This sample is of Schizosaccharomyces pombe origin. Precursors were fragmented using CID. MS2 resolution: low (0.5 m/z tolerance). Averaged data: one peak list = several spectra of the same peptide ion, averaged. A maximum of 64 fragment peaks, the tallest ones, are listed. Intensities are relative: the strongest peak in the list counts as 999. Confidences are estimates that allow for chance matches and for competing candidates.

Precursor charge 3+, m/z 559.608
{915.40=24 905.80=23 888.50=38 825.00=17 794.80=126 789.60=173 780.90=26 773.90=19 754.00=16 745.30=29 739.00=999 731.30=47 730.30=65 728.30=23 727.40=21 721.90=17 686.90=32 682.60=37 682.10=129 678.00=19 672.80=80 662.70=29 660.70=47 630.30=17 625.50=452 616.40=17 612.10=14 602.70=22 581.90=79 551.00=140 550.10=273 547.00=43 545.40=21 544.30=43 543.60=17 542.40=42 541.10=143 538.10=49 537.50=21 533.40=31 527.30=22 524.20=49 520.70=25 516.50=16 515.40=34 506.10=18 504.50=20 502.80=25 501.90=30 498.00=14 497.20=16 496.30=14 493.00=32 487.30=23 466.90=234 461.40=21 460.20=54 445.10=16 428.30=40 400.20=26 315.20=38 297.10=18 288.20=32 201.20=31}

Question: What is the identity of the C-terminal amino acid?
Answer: It is arginine (R).

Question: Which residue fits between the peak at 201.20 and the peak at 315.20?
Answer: The distance between the peaks is 114.00, which fits the residue mass of asparagine (N), 114.04.

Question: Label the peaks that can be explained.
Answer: {"288.20": "y2 +LR", "466.90": "y7²⁺", "581.90": "y9²⁺ +DD", "625.50": "y10²⁺ +S", "682.10": "y11²⁺ +L", "739.00": "y12²⁺ +N", "789.60": "y13²⁺ +T", "201.20": "b2 +VT", "315.20": "b3 +N", "428.30": "b4 +L", "745.30": "b7 +SDD", "501.90": "b9²⁺ +TR", "672.80": "y11-H2O²⁺"}

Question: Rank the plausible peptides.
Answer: VTNLSDDTREEELR, confident

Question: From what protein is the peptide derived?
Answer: Eukaryotic translation initiation factor 3 subunit G (tif35, P78795), residues 206 to 219.